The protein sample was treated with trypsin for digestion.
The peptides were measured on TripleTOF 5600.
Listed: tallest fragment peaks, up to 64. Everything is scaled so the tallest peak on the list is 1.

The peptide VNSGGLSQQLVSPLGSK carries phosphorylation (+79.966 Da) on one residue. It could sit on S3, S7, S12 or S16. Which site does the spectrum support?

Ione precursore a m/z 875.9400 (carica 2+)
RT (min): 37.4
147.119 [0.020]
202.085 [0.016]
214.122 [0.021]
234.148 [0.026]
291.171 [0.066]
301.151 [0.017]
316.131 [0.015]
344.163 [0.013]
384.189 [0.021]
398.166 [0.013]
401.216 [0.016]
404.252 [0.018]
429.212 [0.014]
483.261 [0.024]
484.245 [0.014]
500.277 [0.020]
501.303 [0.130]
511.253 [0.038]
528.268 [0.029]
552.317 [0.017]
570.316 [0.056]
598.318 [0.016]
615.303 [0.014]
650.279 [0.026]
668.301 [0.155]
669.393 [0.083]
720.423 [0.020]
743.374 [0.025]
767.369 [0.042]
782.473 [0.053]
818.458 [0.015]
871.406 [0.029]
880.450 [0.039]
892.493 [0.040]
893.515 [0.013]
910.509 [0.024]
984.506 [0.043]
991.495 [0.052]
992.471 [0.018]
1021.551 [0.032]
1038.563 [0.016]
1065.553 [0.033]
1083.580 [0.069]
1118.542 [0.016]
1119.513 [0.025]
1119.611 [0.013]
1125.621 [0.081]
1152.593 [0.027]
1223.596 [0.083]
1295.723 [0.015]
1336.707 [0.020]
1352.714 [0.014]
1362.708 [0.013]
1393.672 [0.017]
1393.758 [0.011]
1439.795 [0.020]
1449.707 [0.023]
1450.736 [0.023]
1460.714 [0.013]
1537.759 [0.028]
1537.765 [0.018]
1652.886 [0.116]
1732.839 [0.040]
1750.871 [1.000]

Take y2 at 234.148, y3 at 291.171 and y5 at 501.303: this evidence fits S12 and not S16. y6 at 668.301, b10 at 984.506 and b11 at 1083.580: consistent with S12, not with S7. Judged by y6 at 668.301, b11 at 1083.580 and y11 at 1223.596, the fit is to S12 and not to S3. The modification is assigned to S12: VNSGGLSQQLVS[Phospho]PLGSK.

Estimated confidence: 0.99
Peak annotations:
- b2, 214.122
- y2, 234.148
- y3, 291.171
- b3, 301.151
- b5-NH3, 398.166
- y4, 404.252
- y5, 501.303
- b6-NH3, 511.253
- b6, 528.268
- y6-H3PO4, 570.316
- b7, 615.303
- y6-H2O, 650.279
- y6, 668.301
- y7-H3PO4, 669.393
- b8, 743.374
- y7, 767.369
- y8-H3PO4, 782.473
- y8, 880.450
- b10, 984.506
- y9-NH3, 991.495
- b11-H2O, 1065.553
- b11, 1083.580
- y10-H2O, 1118.542
- y11-H3PO4, 1125.621
- b12-H3PO4, 1152.593
- y11, 1223.596
- y13-H3PO4, 1295.723
- y12, 1336.707
- y15-H3PO4, 1439.795
- y14, 1450.736
- b14, 1460.714
- y15, 1537.765
- precursor, 1750.871